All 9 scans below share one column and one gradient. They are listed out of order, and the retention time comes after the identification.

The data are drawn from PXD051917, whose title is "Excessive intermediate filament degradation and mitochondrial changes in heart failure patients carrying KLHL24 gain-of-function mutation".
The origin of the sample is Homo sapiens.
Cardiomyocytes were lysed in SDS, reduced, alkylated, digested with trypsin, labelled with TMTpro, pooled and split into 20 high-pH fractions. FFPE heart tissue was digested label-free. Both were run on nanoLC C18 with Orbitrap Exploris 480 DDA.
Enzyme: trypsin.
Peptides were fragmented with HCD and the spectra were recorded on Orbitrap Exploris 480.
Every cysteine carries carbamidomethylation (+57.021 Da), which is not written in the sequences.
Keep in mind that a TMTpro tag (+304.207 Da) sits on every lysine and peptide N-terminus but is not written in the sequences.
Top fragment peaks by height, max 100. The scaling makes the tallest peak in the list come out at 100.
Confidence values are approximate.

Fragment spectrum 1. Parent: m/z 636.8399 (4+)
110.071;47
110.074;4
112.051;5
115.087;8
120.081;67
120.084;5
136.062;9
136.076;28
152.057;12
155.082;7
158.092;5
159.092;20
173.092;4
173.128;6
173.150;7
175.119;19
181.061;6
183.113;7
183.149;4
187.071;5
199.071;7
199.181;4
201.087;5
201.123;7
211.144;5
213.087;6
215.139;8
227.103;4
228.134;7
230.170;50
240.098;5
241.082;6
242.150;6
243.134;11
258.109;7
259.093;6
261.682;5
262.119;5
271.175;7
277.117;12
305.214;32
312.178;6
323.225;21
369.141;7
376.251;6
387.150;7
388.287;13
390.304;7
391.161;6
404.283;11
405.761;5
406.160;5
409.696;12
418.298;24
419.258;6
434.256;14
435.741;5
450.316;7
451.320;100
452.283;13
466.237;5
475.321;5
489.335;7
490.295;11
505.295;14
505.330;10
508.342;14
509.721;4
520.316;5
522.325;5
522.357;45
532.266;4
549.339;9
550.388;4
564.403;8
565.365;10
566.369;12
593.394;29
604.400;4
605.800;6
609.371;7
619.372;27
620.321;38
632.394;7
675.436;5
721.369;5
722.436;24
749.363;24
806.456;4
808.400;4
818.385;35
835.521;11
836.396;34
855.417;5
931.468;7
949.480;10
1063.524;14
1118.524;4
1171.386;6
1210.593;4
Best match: EADESLNFEEQILEAAK [0.99]
Fragment matches: 451.32 -> y1, 522.36 -> y2, 261.68 -> y2^2, 593.39 -> y3, 722.44 -> y4, 835.52 -> y5, 434.26 -> b1, 505.30 -> b2, 620.32 -> b3, 749.36 -> b4, 836.40 -> b5, 949.48 -> b6, 1063.52 -> b7, 1210.59 -> b8, 505.33 -> y2-NH3, 818.39 -> b5-H2O, 931.47 -> b6-H2O, 721.37 -> a4, 808.40 -> a5, 369.14 -> int(EEQ-H2O), 387.15 -> int(EEQ), 391.16 -> int(NFE), 406.16 -> int(FEE), 120.08 -> imm F, 305.21 -> cleaved tag
Elution time: 123.2 minutes

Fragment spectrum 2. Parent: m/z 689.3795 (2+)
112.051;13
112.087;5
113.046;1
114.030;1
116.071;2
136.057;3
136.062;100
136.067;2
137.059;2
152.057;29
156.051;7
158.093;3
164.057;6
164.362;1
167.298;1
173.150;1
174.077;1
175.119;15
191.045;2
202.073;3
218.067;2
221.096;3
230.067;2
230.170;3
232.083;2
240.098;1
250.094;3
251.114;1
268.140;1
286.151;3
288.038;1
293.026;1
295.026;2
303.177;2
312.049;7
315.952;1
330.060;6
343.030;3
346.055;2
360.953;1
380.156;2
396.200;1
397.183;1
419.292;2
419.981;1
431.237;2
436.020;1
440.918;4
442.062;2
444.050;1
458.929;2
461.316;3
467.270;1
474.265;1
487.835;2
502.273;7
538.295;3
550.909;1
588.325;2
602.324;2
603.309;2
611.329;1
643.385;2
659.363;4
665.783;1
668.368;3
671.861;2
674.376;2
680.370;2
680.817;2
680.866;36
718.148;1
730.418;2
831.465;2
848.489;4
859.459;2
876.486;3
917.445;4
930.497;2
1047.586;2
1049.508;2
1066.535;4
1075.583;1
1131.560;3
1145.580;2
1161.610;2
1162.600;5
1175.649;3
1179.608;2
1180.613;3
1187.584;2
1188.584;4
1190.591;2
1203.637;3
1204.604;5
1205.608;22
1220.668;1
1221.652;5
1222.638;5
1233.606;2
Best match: RQASEAQQR [0.95]
Fragment matches: 175.12 -> y1, 303.18 -> y2, 431.24 -> y3, 502.27 -> y4, 917.45 -> y8, 461.32 -> b1, 876.49 -> b5, 474.27 -> b6^2, 1075.58 -> b7, 538.30 -> b7^2, 1203.64 -> b8, 602.32 -> b8^2, 158.09 -> y1-NH3, 286.15 -> y2-NH3, 643.39 -> b3-NH3, 730.42 -> b4-NH3, 859.46 -> b5-NH3, 930.50 -> b6-NH3, 848.49 -> a5, 1047.59 -> a7, 1175.65 -> a8, 680.37 -> precursor-H2O^2, 680.87 -> precursor-NH3^2, 112.09 -> imm R-NH3
Elution time: 25.8 minutes

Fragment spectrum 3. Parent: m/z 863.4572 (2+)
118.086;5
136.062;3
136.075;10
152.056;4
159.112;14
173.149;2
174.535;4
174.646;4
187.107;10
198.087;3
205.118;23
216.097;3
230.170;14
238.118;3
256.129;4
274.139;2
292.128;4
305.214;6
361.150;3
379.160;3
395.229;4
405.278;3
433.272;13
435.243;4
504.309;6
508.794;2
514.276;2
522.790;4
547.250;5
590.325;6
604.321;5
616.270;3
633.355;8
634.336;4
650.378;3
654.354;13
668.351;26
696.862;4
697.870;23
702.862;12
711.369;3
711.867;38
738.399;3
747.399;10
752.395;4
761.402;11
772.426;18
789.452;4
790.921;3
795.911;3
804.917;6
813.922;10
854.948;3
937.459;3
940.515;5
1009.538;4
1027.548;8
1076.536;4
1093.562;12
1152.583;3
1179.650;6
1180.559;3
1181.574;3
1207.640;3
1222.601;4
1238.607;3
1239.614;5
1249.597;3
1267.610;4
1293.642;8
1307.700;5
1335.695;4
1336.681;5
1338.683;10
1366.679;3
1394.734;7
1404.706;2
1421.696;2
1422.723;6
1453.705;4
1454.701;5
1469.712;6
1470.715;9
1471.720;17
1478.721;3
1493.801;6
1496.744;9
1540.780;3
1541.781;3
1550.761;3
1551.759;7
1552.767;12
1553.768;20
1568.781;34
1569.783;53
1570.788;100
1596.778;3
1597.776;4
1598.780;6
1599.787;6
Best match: QAERPASYQSVSV [0.99]
Fragment matches: 118.09 -> y1, 205.12 -> y2, 937.46 -> y9, 1093.56 -> y10, 1222.60 -> y11, 1293.64 -> y12, 433.27 -> b1, 504.31 -> b2, 633.36 -> b3, 789.45 -> b4, 522.79 -> b7^2, 1207.64 -> b8, 604.32 -> b8^2, 1335.70 -> b9, 668.35 -> b9^2, 1422.72 -> b10, 711.87 -> b10^2, 761.40 -> b11^2, 804.92 -> b12^2, 187.11 -> y2-H2O, 1076.54 -> y10-NH3, 772.43 -> b4-NH3, 940.52 -> b6-NH3, 1027.55 -> b7-NH3, 514.28 -> b7-NH3^2, 1404.71 -> b10-H2O, 702.86 -> b10-H2O^2, 752.40 -> b11-H2O^2, 795.91 -> b12-H2O^2, 405.28 -> a1, 1307.70 -> a9, 1394.73 -> a10, 854.95 -> precursor-NH3^2, 238.12 -> int(PAS-H2O), 256.13 -> int(PAS), 274.14 -> int(SVS), 361.15 -> int(SYQ-H2O), 379.16 -> int(SYQ), 547.25 -> int(PASYQ), 136.08 -> imm Y, 305.21 -> cleaved tag
Elution time: 68.0 minutes

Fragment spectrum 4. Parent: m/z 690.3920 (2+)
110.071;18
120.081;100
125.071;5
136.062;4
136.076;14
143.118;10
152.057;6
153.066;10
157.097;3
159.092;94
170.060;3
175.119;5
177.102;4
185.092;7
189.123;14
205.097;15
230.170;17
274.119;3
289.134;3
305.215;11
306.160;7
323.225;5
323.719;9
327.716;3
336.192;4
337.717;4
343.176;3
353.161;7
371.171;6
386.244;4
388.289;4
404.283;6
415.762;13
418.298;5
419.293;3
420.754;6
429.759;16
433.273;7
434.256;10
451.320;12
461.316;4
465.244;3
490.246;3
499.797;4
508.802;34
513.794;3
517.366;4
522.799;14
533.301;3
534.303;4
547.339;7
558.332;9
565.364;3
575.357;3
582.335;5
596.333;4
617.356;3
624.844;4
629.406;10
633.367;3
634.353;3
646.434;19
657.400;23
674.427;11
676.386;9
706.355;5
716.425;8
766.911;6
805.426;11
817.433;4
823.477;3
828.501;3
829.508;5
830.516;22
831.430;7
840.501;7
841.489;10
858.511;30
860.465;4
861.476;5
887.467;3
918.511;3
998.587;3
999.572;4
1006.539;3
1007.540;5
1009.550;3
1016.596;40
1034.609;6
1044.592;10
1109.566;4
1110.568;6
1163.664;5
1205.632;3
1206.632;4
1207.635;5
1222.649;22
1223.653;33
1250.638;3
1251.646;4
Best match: RGGVPSWFGL [0.99]
Fragment matches: 189.12 -> y2, 336.19 -> y3, 706.36 -> y6, 805.43 -> y7, 461.32 -> b1, 575.36 -> b3, 674.43 -> b4, 386.24 -> b5^2, 858.51 -> b6, 429.76 -> b6^2, 1044.59 -> b7, 522.80 -> b7^2, 596.33 -> b8^2, 624.84 -> b9^2, 558.33 -> b3-NH3, 657.40 -> b4-NH3, 840.50 -> b6-H2O, 841.49 -> b6-NH3, 420.75 -> b6-H2O^2, 513.79 -> b7-H2O^2, 646.43 -> a4, 830.52 -> a6, 1016.60 -> a7, 353.16 -> int(PSW-H2O), 371.17 -> int(PSW), 120.08 -> imm F, 159.09 -> imm W, 305.22 -> cleaved tag
Elution time: 116.8 minutes

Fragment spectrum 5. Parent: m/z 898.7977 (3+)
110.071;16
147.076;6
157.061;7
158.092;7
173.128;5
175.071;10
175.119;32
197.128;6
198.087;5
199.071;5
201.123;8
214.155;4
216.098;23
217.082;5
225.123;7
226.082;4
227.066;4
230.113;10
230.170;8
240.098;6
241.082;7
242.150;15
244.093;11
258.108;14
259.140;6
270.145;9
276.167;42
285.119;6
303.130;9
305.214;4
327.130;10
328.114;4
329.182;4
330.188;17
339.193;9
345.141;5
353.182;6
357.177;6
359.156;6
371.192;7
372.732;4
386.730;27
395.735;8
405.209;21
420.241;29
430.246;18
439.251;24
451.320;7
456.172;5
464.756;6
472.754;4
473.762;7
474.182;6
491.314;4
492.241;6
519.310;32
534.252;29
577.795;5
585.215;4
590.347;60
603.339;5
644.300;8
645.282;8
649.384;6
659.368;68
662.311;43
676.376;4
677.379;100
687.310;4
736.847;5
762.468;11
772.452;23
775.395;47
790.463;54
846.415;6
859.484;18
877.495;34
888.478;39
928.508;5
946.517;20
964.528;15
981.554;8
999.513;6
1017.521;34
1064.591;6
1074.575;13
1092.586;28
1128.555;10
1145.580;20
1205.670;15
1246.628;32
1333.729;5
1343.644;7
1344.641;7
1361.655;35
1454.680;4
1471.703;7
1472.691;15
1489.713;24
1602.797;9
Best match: DVASLSSQLQDTQELLQEETR [0.99]
Fragment matches: 175.12 -> y1, 276.17 -> y2, 405.21 -> y3, 534.25 -> y4, 662.31 -> y5, 775.40 -> y6, 888.48 -> y7, 1017.52 -> y8, 1145.58 -> y9, 1246.63 -> y10, 1361.66 -> y11, 1489.71 -> y12, 1602.80 -> y13, 420.24 -> b1, 519.31 -> b2, 590.35 -> b3, 677.38 -> b4, 790.46 -> b5, 877.50 -> b6, 964.53 -> b7, 1092.59 -> b8, 1205.67 -> b9, 1333.73 -> b10, 158.09 -> y1-NH3, 259.14 -> y2-NH3, 644.30 -> y5-H2O, 645.28 -> y5-NH3, 999.51 -> y8-H2O, 1128.56 -> y9-NH3, 1343.64 -> y11-H2O, 1471.70 -> y12-H2O, 1472.69 -> y12-NH3, 736.85 -> y12-NH3^2, 659.37 -> b4-H2O, 772.45 -> b5-H2O, 859.48 -> b6-H2O, 946.52 -> b7-H2O, 1074.58 -> b8-H2O, 491.31 -> a2, 649.38 -> a4, 762.47 -> a5, 1064.59 -> a8, 147.08 -> int(SS-CO), 157.06 -> int(SS-H2O), 173.13 -> int(SL-CO), 175.07 -> int(SS), 198.09 -> int(SQ-H2O), 199.07 -> int(DT-H2O), 201.12 -> int(SL), 214.16 -> int(QL-CO), 216.10 -> int(SQ), 217.08 -> int(DT), 230.11 -> int(TQ), 240.10 -> int(QE-H2O), 242.15 -> int(QL), 244.09 -> int(QD), 258.11 -> int(QE), 285.12 -> int(SSQ-H2O), 303.13 -> int(SSQ), 327.13 -> int(QDT-H2O), 329.18 -> int(SQL), 345.14 -> int(QDT), 353.18 -> int(QEL-H2O), 357.18 -> int(LQD), 359.16 -> int(TQE), 371.19 -> int(QEL), 474.18 -> int(DTQE), 305.21 -> cleaved tag, 1344.64 -> y11-H2O+i
Elution time: 118.9 minutes

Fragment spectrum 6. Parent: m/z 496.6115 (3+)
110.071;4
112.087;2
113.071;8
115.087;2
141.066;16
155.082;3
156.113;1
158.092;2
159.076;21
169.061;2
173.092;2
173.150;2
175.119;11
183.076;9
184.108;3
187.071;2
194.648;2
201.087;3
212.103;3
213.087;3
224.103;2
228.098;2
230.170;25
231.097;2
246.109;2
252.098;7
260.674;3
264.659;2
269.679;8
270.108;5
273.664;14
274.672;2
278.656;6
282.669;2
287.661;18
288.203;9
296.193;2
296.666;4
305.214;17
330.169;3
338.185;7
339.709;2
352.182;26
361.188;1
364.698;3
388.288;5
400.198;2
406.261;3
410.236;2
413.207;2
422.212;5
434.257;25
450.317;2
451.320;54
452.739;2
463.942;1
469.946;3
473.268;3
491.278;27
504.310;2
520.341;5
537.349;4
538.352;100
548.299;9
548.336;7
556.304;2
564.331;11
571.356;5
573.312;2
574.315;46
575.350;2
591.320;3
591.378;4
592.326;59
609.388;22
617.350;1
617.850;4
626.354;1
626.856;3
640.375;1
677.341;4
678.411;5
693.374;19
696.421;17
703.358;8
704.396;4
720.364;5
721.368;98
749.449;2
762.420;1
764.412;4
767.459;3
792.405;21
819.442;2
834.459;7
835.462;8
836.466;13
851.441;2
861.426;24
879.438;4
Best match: EGTEASASK [0.99]
Fragment matches: 451.32 -> y1, 538.35 -> y2, 269.68 -> y2^2, 609.39 -> y3, 696.42 -> y4, 767.46 -> y5, 434.26 -> b1, 491.28 -> b2, 592.33 -> b3, 721.37 -> b4, 792.41 -> b5, 879.44 -> b6, 520.34 -> y2-H2O, 260.67 -> y2-H2O^2, 591.38 -> y3-H2O, 296.19 -> y3-H2O^2, 678.41 -> y4-H2O, 339.71 -> y4-H2O^2, 749.45 -> y5-H2O, 473.27 -> b2-H2O, 574.32 -> b3-H2O, 703.36 -> b4-H2O, 861.43 -> b6-H2O, 406.26 -> a1, 564.33 -> a3, 693.37 -> a4, 764.41 -> a5, 851.44 -> a6, 141.07 -> int(GT-H2O), 159.08 -> int(GT), 173.09 -> int(EA-CO), 183.08 -> int(EA-H2O), 201.09 -> int(EA), 213.09 -> int(TE-H2O), 228.10 -> int(SAS-H2O), 231.10 -> int(TE), 246.11 -> int(SAS), 305.21 -> cleaved tag
Elution time: 51.5 minutes

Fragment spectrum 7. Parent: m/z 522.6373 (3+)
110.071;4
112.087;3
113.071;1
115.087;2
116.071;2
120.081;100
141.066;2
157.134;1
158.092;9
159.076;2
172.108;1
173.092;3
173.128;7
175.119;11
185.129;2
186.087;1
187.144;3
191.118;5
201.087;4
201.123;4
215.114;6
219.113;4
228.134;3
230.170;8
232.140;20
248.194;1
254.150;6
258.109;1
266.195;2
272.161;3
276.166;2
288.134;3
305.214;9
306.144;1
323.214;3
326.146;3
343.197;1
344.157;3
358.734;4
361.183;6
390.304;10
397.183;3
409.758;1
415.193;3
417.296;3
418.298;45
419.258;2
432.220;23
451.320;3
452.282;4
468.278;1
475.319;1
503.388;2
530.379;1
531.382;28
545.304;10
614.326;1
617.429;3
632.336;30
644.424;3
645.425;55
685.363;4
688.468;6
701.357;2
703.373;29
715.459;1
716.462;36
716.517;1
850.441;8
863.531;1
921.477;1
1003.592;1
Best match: LINAFASLAEGR [0.99]
Fragment matches: 175.12 -> y1, 232.14 -> y2, 361.18 -> y3, 432.22 -> y4, 545.30 -> y5, 632.34 -> y6, 703.37 -> y7, 850.44 -> y8, 921.48 -> y9, 418.30 -> b1, 531.38 -> b2, 645.43 -> b3, 716.46 -> b4, 863.53 -> b5, 158.09 -> y1-NH3, 215.11 -> y2-NH3, 344.16 -> y3-NH3, 415.19 -> y4-NH3, 614.33 -> y6-H2O, 685.36 -> y7-H2O, 1003.59 -> b7-H2O, 390.30 -> a1, 503.39 -> a2, 617.43 -> a3, 688.47 -> a4, 141.07 -> int(AS-H2O), 157.13 -> int(LA-CO), 159.08 -> int(AS), 173.09 -> int(AE-CO), 173.13 -> int(SL-CO), 185.13 -> int(LA), 186.09 -> int(NA), 191.12 -> int(AF-CO), 201.09 -> int(AE), 201.12 -> int(SL), 219.11 -> int(AF), 228.13 -> int(IN), 254.15 -> int(ASL-H2O), 258.11 -> int(AEG), 272.16 -> int(ASL), 288.13 -> int(FAS-H2O), 306.14 -> int(FAS), 343.20 -> int(ASLA), 112.09 -> imm R-NH3, 120.08 -> imm F, 305.21 -> cleaved tag
Elution time: 129.2 minutes

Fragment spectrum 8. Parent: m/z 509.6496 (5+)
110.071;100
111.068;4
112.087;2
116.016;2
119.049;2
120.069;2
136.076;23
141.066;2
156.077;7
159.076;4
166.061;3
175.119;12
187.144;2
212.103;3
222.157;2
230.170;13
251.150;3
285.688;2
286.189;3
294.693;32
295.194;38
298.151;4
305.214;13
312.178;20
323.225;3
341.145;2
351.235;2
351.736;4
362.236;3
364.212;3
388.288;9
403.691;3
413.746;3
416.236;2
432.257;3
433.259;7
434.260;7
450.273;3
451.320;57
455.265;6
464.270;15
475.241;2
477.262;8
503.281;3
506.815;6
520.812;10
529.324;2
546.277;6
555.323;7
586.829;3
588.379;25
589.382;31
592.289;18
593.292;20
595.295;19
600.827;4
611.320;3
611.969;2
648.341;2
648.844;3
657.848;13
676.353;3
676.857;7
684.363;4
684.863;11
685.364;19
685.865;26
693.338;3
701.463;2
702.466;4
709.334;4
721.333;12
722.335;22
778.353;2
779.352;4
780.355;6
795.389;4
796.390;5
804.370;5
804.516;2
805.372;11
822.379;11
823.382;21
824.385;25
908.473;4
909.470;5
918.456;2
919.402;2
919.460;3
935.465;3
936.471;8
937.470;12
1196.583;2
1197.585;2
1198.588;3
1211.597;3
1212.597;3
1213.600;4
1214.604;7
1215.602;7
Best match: RHEVTICNYEASANPADHR [0.90]
Fragment matches: 175.12 -> y1, 312.18 -> y2, 595.30 -> y5, 298.15 -> y5^2, 709.33 -> y6, 364.21 -> b3^2, 413.75 -> b4^2, 464.27 -> b5^2, 520.81 -> b6^2, 600.83 -> b7^2, 657.85 -> b8^2, 918.46 -> b13^2, 455.27 -> b5-H2O^2, 648.84 -> b8-H2O^2, 795.39 -> b10-NH3^2, 110.07 -> imm H, 112.09 -> imm R-NH3, 136.08 -> imm Y, 305.21 -> cleaved tag
Elution time: 58.1 minutes

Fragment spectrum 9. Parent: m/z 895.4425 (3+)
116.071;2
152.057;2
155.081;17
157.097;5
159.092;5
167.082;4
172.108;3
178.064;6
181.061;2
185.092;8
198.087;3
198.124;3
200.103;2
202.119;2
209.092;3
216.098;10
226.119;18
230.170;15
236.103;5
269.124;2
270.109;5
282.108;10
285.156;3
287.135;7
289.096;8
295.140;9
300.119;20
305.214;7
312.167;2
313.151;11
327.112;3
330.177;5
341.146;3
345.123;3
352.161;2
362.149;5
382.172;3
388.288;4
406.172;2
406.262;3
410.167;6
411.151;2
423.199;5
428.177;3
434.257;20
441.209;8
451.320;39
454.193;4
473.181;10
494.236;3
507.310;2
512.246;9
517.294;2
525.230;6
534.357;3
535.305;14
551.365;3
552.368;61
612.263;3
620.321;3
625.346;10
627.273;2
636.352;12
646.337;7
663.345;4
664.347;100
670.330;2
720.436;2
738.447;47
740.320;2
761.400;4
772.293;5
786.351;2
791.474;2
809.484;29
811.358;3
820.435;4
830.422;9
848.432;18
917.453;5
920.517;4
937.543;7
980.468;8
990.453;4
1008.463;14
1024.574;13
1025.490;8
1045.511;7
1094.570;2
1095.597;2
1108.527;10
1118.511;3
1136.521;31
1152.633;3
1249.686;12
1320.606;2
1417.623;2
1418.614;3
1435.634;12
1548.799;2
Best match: ETEPSCQPSDPGASQAWTK [0.99]
Fragment matches: 451.32 -> y1, 552.37 -> y2, 738.45 -> y3, 809.48 -> y4, 937.54 -> y5, 1024.57 -> y6, 1152.63 -> y8, 1249.69 -> y9, 625.35 -> y9^2, 1548.80 -> y12, 434.26 -> b1, 535.31 -> b2, 664.35 -> b3, 761.40 -> b4, 848.43 -> b5, 1008.46 -> b6, 1136.52 -> b7, 1320.61 -> b9, 1435.63 -> b10, 534.36 -> y2-H2O, 720.44 -> y3-H2O, 791.47 -> y4-H2O, 920.52 -> y5-NH3, 517.29 -> b2-H2O, 646.34 -> b3-H2O, 830.42 -> b5-H2O, 990.45 -> b6-H2O, 1118.51 -> b7-H2O, 1417.62 -> b10-H2O, 1418.61 -> b10-NH3, 406.26 -> a1, 507.31 -> a2, 636.35 -> a3, 820.44 -> a5, 980.47 -> a6, 1108.53 -> a7, 155.08 -> int(PG), 157.10 -> int(PS-CO), 167.08 -> int(PS-H2O), 172.11 -> int(QA-CO), 185.09 -> int(PS), 198.09 -> int(SQ-H2O), 198.12 -> int(QP-CO), 200.10 -> int(QA), 216.10 -> int(SQ), 226.12 -> int(QP), 269.12 -> int(ASQ-H2O), 270.11 -> int(DPG), 282.11 -> int(PSD-H2O), 287.14 -> int(ASQ), 289.10 -> int(CQ), 295.14 -> int(QPS-H2O), 300.12 -> int(PSD), 313.15 -> int(QPS), 327.11 -> int(PSC-H2O), 341.15 -> int(DPGA), 345.12 -> int(PSC), 428.18 -> int(QPSD), 441.21 -> int(PGASQ), 454.19 -> int(PSDPG), 473.18 -> int(PSCQ), 512.25 -> int(PGASQA), 525.23 -> int(PSDPGA), 159.09 -> imm W, 305.21 -> cleaved tag
Elution time: 78.2 minutes